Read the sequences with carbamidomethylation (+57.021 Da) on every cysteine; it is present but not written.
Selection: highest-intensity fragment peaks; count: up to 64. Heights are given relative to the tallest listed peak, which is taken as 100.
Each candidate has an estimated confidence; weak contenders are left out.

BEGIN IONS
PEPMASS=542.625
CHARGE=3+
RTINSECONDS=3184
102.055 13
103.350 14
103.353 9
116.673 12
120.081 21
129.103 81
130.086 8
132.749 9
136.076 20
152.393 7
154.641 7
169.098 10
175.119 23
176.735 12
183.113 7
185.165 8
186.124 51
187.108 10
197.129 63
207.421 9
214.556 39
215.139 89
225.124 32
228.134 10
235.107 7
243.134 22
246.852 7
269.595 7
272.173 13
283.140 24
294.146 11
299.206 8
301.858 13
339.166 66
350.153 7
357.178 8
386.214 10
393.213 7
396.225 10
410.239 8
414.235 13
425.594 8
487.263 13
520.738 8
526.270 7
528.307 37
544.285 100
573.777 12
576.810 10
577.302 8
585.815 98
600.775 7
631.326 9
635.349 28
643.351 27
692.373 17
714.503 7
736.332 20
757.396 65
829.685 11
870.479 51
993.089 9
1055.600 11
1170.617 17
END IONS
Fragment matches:
- 102.06: a1
- 175.12: y1
- 215.14: a2
- 225.12: b2-H2O
- 228.13: internal LN
- 243.13: b2
- 272.17: y2
- 339.17: b3-H2O
- 357.18: b3
- 386.21: y3
- 414.24: internal GDKL
- 487.26: y4
- 526.27: y5-H2O
- 544.29: y5
- 576.81: y11-H2O++
- 577.30: y11-NH3++
- 585.82: y11++
- 635.35: y12++
- 643.35: y6
- 692.37: y13++
- 757.40: y7
- 870.48: y8
- 1170.62: y11
Sequence: ELNVGDKLNVGTNPR - 0.98
Modified residues: none; Chemical formula: C68H116N22O24; Intensity explained: 53%; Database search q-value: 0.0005; From protein: Laminin G domain-containing protein (M1T225); Residues: 122-136

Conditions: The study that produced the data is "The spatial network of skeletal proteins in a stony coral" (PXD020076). The sample analysed here came from Stylophora pistillata. Sample details: material: skeleton (cleaned skeletal powder); treatment: BS3 cross-linking; extract: EDTA-soluble skeletal organic matrix. Proteolysis was carried out with trypsin. Mass spectrometer: Q Exactive HF.